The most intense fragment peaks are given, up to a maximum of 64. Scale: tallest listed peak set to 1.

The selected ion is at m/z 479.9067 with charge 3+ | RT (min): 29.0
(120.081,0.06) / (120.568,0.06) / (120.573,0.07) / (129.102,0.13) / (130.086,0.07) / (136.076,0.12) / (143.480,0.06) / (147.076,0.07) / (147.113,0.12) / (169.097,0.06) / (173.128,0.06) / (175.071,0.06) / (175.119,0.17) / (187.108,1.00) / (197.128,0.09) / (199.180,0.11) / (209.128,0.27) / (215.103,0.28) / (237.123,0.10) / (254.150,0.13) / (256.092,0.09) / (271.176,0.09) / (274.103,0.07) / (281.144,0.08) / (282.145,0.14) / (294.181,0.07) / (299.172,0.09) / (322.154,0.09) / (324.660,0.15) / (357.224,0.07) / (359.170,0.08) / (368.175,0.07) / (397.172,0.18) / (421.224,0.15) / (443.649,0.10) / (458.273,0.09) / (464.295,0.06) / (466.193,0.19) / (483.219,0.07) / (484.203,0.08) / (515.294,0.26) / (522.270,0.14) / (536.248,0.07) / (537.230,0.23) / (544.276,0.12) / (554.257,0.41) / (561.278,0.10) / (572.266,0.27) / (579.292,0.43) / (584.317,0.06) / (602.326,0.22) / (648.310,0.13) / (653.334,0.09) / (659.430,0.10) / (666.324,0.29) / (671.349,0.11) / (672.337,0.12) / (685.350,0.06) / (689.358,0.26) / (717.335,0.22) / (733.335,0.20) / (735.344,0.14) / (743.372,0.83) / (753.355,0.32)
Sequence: [+57.0215]-QIDSALSSGTVM[+15.9949]R
Estimated confidence: 0.75
Observed mass: 1436.698 Da
Labelled peaks:
  579.29 y5
  554.26 b5-H2O
  753.36 y7
  666.32 y6
  572.27 b5
  515.29 y5-CH4SO
  689.36 y7-CH4SO
  602.33 y6-CH4SO
  397.17 b3-NH3
  175.12 y1
  421.22 y3
  324.66 y6-H2O++
  522.27 y4
  282.15 b2-NH3
  735.34 y7-H2O
  648.31 y6-H2O
  544.28 a5
  561.28 y5-H2O
  458.27 y4-CH4SO
  322.15 y2
  256.09 internal DSA-H2O
  299.17 b2
  271.18 a2
  484.20 b4-NH3
  281.14 y5-H2O++
  274.10 internal DSA
  357.22 y3-CH4SO
  483.22 b4-H2O
  368.18 y7-H2O++
  685.35 b6

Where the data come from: Sample origin: Caenorhabditis elegans. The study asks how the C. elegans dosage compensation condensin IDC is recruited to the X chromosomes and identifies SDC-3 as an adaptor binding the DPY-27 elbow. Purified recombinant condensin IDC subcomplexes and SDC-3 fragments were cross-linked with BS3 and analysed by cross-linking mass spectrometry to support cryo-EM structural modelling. Recorded for this sample: treatment: BS3 cross-linking; dose: 0.5 mM BS3; extract: in-gel trypsin digest of cross-linked bands. enzyme=trypsin. Instrument: Orbitrap Ascend.